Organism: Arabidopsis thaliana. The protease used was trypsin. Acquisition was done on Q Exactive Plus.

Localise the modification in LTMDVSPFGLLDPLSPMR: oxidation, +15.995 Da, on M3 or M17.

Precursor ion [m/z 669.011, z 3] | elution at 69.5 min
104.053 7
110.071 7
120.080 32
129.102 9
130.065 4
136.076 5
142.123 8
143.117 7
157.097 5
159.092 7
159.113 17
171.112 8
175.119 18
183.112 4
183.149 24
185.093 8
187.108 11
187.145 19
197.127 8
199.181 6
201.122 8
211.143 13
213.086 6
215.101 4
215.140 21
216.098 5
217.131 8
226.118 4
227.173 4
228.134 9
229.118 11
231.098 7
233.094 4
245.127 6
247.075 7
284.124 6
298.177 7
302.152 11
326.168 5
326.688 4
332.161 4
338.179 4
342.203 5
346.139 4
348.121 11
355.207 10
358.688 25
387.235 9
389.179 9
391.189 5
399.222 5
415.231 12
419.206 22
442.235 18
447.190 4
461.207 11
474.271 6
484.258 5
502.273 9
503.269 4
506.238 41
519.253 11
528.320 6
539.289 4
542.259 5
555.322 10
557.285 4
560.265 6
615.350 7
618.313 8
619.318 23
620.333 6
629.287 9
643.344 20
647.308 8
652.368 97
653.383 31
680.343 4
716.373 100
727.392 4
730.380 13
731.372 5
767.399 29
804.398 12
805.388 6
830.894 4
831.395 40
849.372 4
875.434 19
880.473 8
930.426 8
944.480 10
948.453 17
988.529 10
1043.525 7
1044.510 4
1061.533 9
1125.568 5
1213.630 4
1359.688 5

M17 accounts for y4 at 506.238, y6 at 716.373 and y7 at 831.395, which M3 cannot do. Site: M17. Peptide: LTMDVSPFGLLDPLSPM(+15.99)R.

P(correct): 0.99
What each peak is: y6 at 716.373 | y4 at 506.238 | y7 at 831.395 | immonium F at 120.080 | y7-CH4SO at 767.399 | y6^2 at 358.688 | y5 at 619.318 | y3 at 419.206 | b2 at 215.140 | int PFGLLD at 643.344 | a2 at 187.145 | y1 at 175.119 | b9 at 948.453 | int PFGL at 415.231 | b4 at 461.207 | int PFG at 302.152 | int TMD at 348.121 | y5-CH4SO at 555.322 | y8 at 944.480 | y3-CH4SO at 355.207 | b10 at 1061.533 | b6-H2O at 629.287 | int SPFG at 389.179 | b9-H2O at 930.426 | b6 at 647.308 | b2-H2O at 197.127 | int PLS at 298.177 | b10-H2O at 1043.525 | immonium M at 104.053 | b5 at 560.265 | int PFGLL at 528.320 | int GLLD at 399.222 | int LLD at 342.203 | int LDP at 326.168 | b5-H2O at 542.259 | int TMDV at 447.190 | int SPF at 332.161